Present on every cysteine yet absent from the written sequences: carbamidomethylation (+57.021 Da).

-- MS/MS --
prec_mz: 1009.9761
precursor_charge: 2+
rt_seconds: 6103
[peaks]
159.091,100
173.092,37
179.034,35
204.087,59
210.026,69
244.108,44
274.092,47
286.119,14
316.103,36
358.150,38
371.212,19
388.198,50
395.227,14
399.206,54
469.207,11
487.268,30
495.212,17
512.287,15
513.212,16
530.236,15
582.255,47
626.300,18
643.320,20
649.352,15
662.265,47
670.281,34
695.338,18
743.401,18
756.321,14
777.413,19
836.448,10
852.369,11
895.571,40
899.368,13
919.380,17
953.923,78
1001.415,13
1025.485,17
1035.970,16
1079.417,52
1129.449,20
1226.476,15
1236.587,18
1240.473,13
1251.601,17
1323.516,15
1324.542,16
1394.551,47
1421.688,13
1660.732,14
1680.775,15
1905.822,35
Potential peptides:
#1 IPMGLIHQETNDCDFTK [fairly confident]
Chemical formula: C86H135N23O29S2; Calculated monoisotopic mass: 2017.9237 Da; Matched intensity: 19%; Backbone bonds with an ion: 8 of 16; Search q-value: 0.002; Neutral mass: 2017.938 Da; Cleavage: one end was not made by the enzyme; Order not fixed by the main ion series: P2-G4, H7-Q8, E9-T10, N11-D12, C13-D14, F15-K17
Fragment matches:
| m/z | ion |
|---|---|
| 371.212 | a4+ |
| 395.227 | y3+ |
| 399.206 | b4+ |
| 512.287 | b5+ |
| 670.281 | y5+ |
| 899.368 | y7+ |
| 1129.449 | y9+ |
| 1240.473 | y10-NH3+ |
| 1394.551 | y11+ |
| 1660.732 | y14-NH3+ |
| 1905.822 | y16+ |

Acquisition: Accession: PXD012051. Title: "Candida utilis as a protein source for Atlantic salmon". Species: Salmo salar. Recorded for this sample: material: blood plasma. Protease for the digest: trypsin. Instrument: Q Exactive.